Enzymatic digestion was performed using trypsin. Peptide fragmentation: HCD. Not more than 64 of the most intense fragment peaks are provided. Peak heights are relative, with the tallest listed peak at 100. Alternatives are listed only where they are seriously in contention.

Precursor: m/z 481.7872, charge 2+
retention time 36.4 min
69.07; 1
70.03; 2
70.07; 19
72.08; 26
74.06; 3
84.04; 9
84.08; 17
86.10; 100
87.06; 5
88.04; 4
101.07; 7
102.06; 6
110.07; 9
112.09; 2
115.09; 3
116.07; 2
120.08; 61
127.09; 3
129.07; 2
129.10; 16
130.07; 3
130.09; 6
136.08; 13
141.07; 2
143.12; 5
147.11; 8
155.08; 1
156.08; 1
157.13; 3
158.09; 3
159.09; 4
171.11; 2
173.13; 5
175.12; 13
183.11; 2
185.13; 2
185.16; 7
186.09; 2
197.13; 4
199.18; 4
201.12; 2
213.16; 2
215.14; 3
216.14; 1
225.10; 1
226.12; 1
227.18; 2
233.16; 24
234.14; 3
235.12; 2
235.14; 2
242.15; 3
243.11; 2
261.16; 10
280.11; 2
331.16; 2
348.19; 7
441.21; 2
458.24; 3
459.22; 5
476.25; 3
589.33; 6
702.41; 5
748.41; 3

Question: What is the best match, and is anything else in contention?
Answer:
1. LFLLQNSK (confidence 0.99)

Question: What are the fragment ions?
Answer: 84.04 is imm Q-NH3, 84.08 is imm K-NH3, 86.10 is imm L/I, 87.06 is imm N, 101.07 is imm Q, 120.08 is imm F, 129.10 is y1-H2O, 130.09 is y1-NH3, 147.11 is y1, 199.18 is internal LL-CO, 216.14 is y2-H2O, 227.18 is internal LL, 233.16 is a2, 234.14 is y2, 242.15 is internal LQ, 243.11 is internal QN, 261.16 is b2, 331.16 is y3-NH3, 348.19 is y3, 458.24 is y4-H2O, 459.22 is y4-NH3, 476.25 is y4, 589.33 is y5, 702.41 is y6

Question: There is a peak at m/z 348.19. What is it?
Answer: At m/z 348.19: y3, corresponding to the last 3 residues (NSK), charge 1+.

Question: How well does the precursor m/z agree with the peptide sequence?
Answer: The error is +0.2 ppm, given a calculated m/z of 481.7871.